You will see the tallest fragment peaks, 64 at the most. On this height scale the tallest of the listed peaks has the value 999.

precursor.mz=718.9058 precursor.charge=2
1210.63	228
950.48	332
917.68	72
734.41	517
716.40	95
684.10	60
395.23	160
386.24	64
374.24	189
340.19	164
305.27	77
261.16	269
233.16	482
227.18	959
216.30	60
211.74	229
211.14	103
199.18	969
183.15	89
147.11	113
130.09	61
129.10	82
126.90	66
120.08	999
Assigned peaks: 147.11 = y1, 395.23 = y3, 734.41 = y6, 950.48 = y8, 1210.63 = y10, 227.18 = b2, 374.24 = b3, 129.10 = y1-H2O, 130.09 = y1-NH3, 716.40 = y6-H2O, 199.18 = a2, 183.15 = int PL-CO, 211.14 = int PL, 233.16 = int LF-CO, 261.16 = int LF, 340.19 = int PLE, 120.08 = Imm-F
Putative IDs:
1. ILFITDPLETFK (confidence 99%)
Modified residues: none; Monoisotopic mass: 1435.7963 Da; Error: +0.5 ppm; Bond coverage: 6 of 11; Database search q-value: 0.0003; Source protein: Glutathione synthetase (gshB, Q0KEU7); Taxon: Cupriavidus necator; Precursor neutral mass: 1435.797 Da; Order taken from the database: T5-D6, P7-E9, T10-F11

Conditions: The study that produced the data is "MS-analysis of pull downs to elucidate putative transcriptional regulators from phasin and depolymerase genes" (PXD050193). Species of origin: Cupriavidus necator H16. Proteins were digested with trypsin. Instrument | Q Exactive HF. The software merged each recognised isotope cluster into one peak at charge 1.